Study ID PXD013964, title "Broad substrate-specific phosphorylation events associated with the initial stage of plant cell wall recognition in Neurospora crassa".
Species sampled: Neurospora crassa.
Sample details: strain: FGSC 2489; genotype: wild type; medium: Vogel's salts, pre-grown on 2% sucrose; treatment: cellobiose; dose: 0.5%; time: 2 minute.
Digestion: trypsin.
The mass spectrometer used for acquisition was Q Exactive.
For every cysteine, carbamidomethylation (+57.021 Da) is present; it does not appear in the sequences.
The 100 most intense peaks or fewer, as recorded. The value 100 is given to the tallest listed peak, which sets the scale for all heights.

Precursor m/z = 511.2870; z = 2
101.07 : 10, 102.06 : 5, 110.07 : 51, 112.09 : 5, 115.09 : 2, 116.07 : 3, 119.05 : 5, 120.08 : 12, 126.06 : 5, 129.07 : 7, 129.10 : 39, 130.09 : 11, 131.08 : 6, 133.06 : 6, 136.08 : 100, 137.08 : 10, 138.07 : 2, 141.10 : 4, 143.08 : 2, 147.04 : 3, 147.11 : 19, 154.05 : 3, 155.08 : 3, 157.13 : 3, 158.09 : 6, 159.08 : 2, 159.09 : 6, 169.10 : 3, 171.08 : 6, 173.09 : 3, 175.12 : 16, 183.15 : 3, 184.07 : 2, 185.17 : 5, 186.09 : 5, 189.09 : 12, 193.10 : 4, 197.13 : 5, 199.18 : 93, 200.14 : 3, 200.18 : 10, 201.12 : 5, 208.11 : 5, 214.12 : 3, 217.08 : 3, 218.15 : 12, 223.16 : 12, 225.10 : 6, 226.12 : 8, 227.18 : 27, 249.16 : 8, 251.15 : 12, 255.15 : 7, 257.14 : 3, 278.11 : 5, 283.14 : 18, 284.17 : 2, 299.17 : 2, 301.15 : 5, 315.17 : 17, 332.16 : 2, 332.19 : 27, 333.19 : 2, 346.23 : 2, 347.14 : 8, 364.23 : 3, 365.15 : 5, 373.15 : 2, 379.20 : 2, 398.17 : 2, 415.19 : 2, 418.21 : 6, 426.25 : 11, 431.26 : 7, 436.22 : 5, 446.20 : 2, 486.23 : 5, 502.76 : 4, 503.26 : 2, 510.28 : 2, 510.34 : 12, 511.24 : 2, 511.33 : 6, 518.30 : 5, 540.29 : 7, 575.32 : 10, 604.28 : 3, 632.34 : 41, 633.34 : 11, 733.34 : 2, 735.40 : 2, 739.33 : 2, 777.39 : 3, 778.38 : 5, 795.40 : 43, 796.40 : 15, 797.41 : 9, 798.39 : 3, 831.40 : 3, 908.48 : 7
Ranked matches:
  ILYGGSVNAK 0.99
PTMs: none
Formula: C46H76N12O14
Calculated monoisotopic mass: 1020.5604 Da
Mass error: -0.9 ppm
Share of listed intensity explained: 61%
Bond coverage: 9 of 9
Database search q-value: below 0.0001
From protein: Triosephosphate isomerase (tpi-1, Q7S2Z9)
Location: 206-215
Order taken from the database: none
Peaks accounted for: 147.11 = y1, 218.15 = y2, 332.19 = y3, 431.26 = y4, 518.30 = y5, 575.32 = y6, 632.34 = y7, 795.40 = y8, 908.48 = y9, 227.18 = b2, 129.10 = y1-H2O, 130.09 = y1-NH3, 200.14 = y2-H2O, 201.12 = y2-NH3, 315.17 = y3-NH3, 777.39 = y8-H2O, 778.38 = y8-NH3, 199.18 = a2, 158.09 = internal NA-CO, 186.09 = internal NA, 214.12 = internal VN, 278.11 = internal YGG, 283.14 = internal SVN-H2O, 301.15 = internal SVN, 365.15 = internal YGGS, 136.08 = imm Y, 137.08 = imm Y isotope, 200.18 = a2 isotope, 333.19 = y3 isotope, 633.34 = y7 isotope, 796.40 = y8 isotope, 797.41 = y8 2nd isotope